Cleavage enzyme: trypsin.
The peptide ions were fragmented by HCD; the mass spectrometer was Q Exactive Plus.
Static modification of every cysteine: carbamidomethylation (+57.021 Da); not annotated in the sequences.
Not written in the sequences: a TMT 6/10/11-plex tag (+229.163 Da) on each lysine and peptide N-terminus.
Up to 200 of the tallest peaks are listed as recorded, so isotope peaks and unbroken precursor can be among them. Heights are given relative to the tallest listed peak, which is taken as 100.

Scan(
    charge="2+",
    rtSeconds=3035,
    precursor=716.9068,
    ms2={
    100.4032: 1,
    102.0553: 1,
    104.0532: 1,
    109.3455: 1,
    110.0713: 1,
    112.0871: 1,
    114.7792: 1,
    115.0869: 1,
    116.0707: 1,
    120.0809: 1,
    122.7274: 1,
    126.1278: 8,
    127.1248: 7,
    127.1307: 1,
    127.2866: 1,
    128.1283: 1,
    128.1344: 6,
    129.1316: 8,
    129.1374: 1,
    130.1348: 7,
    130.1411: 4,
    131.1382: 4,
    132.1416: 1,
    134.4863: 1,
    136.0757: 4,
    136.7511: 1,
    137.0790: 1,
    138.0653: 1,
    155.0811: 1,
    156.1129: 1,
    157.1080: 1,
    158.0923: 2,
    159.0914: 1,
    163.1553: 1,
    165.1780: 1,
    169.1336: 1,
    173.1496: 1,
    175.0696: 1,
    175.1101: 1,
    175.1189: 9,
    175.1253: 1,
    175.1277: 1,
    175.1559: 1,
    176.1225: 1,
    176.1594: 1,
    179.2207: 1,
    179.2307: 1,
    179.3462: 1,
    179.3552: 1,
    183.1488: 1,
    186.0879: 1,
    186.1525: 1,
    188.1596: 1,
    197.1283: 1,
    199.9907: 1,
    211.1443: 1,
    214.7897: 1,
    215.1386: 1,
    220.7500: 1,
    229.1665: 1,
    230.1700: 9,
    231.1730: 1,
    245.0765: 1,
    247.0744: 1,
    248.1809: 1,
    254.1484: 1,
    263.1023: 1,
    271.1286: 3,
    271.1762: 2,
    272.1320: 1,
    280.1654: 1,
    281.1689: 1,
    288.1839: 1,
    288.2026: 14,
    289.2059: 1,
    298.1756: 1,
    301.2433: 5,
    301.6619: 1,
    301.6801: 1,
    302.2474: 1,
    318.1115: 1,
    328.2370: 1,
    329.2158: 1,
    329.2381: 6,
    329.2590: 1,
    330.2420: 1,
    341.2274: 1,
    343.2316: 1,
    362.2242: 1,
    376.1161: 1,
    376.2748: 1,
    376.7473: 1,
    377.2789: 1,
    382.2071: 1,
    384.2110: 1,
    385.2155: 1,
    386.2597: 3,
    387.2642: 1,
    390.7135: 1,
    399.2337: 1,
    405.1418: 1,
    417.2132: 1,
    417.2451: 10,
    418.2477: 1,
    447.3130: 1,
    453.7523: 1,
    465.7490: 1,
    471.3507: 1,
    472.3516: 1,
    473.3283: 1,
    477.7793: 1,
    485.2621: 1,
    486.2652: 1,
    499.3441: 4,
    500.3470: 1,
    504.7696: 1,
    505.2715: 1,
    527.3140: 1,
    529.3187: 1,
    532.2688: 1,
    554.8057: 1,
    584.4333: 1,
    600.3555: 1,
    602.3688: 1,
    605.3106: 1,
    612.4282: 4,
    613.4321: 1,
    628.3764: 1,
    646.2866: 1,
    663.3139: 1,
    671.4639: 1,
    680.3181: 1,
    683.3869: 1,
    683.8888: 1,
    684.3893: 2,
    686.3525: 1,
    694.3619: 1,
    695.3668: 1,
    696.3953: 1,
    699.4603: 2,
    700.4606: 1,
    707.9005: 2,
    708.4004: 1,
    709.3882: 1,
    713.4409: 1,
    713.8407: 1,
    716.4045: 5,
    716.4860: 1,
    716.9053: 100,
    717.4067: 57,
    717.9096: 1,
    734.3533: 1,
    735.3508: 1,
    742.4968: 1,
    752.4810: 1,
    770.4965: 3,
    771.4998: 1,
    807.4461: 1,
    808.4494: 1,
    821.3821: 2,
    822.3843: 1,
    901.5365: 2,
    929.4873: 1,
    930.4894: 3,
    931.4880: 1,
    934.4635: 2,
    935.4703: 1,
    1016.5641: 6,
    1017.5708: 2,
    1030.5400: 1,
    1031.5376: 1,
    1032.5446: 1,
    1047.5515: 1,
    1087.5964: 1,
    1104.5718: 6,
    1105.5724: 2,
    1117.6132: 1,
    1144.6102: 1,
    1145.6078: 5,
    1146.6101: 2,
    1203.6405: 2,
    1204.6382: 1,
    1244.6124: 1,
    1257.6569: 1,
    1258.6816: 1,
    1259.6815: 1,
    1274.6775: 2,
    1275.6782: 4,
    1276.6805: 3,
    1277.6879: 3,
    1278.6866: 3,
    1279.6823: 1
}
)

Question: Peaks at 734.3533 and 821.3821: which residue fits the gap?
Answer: The residue matching the gap of 87.0288 is serine (S), residue mass 87.0320.

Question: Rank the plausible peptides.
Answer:
1) VGLLSAMDELR (prob. 99%)

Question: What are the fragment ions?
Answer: immonium E (102.0553), immonium M (104.0532), immonium R-NH3 (112.0871), reporter ion (126.1278), reporter ion (127.1248), reporter ion (127.1307), reporter ion (128.1283), reporter ion (128.1344), reporter ion (129.1316), reporter ion (129.1374), reporter ion (130.1348), reporter ion (130.1411), reporter ion (131.1382), reporter ion iso1 (132.1416), y1-H2O+ (157.1080), y1-NH3+ (158.0923), y1+ (175.1189), whole tag (230.1700), whole tag iso1 (231.1730), internal-DE (245.0765), internal-MD (247.0744), y2-NH3+ (271.1762), y2+ (288.2026), y2+ iso1 (289.2059), a1+ (301.2433), a1+ iso1 (302.2474), internal-AMD (318.1115), b1+ (329.2381), b1+ iso1 (330.2420), internal-MDE (376.1161), b2+ (386.2597), b2+ iso1 (387.2642), y3-H2O+ (399.2337), internal-SAMD (405.1418), y3+ (417.2451), y3+ iso1 (418.2477), a3+ (471.3507), a3+ iso1 (472.3516), b3+ (499.3441), b3+ iso1 (500.3470), y4+ (532.2688), a4+ (584.4333), b4+ (612.4282), b4+ iso1 (613.4321), y5-NH3+ (646.2866), y5+ (663.3139), a5+ (671.4639), b5+ (699.4603), b5+ iso1 (700.4606), p-H2O++ (707.9005), p-H2O++ iso1 (708.4004), p++ (716.9053), p++ iso1 (717.4067), p++ iso2 (717.9096), y6+ (734.3533), y6+ iso1 (735.3508), a6+ (742.4968), b6-H2O+ (752.4810), b6+ (770.4965), b6+ iso1 (771.4998), y7+ (821.3821), y7+ iso1 (822.3843), b7+ (901.5365), y8+ (934.4635), y8+ iso1 (935.4703), b8+ (1016.5641), b8+ iso1 (1017.5708), y9+ (1047.5515), y10+ (1104.5718), y10+ iso1 (1105.5724), a9+ (1117.6132), b9+ (1145.6078), b9+ iso1 (1146.6101), b10+ (1258.6816), b10+ iso1 (1259.6815)

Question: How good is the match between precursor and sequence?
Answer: Expected m/z 716.9052; deviation +2.2 ppm.

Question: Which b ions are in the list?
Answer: b1, b2, b3, b4, b5, b6, b7, b8, b9 and b10.

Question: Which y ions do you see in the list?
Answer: y1, y2, y3, y4, y5, y6, y7, y8, y9 and y10.